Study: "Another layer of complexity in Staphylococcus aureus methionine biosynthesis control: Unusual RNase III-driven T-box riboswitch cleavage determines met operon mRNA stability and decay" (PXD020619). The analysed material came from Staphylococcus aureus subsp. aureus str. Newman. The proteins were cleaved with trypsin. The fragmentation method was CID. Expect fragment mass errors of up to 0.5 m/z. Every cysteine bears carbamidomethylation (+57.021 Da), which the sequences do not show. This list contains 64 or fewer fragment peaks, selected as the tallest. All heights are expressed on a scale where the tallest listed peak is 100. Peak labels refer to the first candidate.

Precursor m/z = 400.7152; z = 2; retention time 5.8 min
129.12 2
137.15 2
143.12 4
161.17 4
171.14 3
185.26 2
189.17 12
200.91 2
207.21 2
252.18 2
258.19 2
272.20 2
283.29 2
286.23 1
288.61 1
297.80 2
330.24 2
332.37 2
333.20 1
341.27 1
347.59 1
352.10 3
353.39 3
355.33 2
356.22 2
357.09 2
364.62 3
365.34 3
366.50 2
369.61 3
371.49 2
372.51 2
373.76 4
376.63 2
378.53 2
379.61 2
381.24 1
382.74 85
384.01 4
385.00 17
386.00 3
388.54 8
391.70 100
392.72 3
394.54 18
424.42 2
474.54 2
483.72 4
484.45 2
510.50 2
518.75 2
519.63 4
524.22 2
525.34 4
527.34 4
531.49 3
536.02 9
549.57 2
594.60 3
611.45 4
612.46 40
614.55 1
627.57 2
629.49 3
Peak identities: y4 (424.42) | y5 +T (525.34) | y6 +S (612.46) | b2 +ST (189.17) | b2-H2O (171.14) | a2 (161.17) | precursor-H2O++ (391.70)
Leading candidate: STSTTAPK[Label:13C(6)15N(2)]
Confidence in the match: 98%
Formula: C26[13C]6H57N7[15N]2O14
Calculated monoisotopic mass: 799.4167 Da
Error: -1.1 ppm
Residues whose order the peaks leave open: S1-T2, T5-K8